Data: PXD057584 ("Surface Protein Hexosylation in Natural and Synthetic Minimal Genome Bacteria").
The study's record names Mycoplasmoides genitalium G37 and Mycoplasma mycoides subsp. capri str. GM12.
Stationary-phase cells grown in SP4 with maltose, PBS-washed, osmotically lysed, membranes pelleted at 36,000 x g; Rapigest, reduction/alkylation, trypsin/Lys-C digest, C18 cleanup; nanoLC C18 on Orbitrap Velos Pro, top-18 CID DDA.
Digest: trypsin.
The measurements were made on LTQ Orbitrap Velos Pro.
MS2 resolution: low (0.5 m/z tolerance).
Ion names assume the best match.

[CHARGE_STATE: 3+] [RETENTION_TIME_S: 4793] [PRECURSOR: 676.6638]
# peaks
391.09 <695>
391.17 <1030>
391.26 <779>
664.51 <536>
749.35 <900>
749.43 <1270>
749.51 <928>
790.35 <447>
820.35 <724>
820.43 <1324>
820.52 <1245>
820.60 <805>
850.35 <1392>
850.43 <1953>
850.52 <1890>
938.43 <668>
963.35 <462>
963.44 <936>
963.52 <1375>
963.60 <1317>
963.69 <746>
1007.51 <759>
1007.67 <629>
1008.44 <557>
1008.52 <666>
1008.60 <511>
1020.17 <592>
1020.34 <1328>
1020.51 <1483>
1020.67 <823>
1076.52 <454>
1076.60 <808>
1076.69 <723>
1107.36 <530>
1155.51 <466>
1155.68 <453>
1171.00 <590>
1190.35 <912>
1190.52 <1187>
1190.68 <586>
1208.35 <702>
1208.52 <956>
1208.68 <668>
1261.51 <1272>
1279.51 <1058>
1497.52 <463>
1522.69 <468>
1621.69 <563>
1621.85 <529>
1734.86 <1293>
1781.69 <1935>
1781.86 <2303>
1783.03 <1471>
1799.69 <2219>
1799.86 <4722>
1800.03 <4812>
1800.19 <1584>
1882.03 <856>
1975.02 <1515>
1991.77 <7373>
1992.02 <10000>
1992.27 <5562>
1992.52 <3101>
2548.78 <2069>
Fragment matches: {"749.43": "y6+", "820.43": "y7+", "1020.51": "b8+", "1155.51": "y10+", "1190.52": "b10-H2O+", "1208.52": "b10+", "1261.51": "b11-H2O+", "1279.51": "b11+", "1522.69": "b13+", "1621.69": "b14+", "1734.86": "b15+", "1781.86": "y15-H2O+", "1783.03": "y15-H2O+ isotope", "1800.03": "y15+", "1882.03": "b16+"}
First choice: DLDRPEFM[+15.9949]STANEVLFK
Estimated confidence: firm
Modifications: oxidation on M8
Elemental formula: C89H138N22O30S
Precursor mass error: +1.3 ppm
Explained intensity: 22%
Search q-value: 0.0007
Measured neutral mass: 2026.970 Da
Stretches of unproven order: D1-L2, D3-F7, S9-T10, N12-E13